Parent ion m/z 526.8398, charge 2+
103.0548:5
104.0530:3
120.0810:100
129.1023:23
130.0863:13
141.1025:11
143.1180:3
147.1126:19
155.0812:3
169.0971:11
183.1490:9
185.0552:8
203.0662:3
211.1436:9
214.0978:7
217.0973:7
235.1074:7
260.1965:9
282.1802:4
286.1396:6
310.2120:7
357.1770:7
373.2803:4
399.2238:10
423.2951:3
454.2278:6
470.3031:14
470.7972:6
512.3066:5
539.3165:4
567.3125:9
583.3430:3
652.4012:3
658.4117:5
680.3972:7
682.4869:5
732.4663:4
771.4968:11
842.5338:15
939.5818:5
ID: IPALD[Carbamidomethyl]LLIK (confidence 90%)
Formula: C50H89N11O13; Calculated mass: 1051.6641 Da; Matched intensity: 45%; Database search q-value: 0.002; Protein: DNA-dependent protein kinase catalytic subunit (PRKDC, P78527); Precursor neutral mass: 1051.665 Da; Order not shown by the fragments: none
Fragment ions: 129.1023 y1-H2O, 130.0863 y1-NH3, 147.1126 y1, 183.1490 a2, 211.1436 b2, 260.1965 y2, 282.1802 b3, 357.1770 internal-ALD[Carbamidomethyl], 373.2803 y3, 399.2238 internal-LD[Carbamidomethyl]L, 454.2278 internal-PALD[Carbamidomethyl], 512.3066 internal-LD[Carbamidomethyl]LL, 539.3165 a5, 567.3125 b5, 652.4012 a6, 658.4117 y5, 680.3972 b6, 771.4968 y6, 842.5338 y7, 939.5818 y8

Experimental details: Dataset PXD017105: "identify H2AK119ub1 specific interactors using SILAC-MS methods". The analysed material came from Homo sapiens. Recorded for this sample: strain: HEK293T; material: nuclear extract pull-down; extract: mononucleosome pull-down, in-gel digest; bait: H2AK119ub1 mononucleosome and unmodified H2A mononucleosome mixed. Digestion: trypsin. Acquisition: HCD on Q Exactive.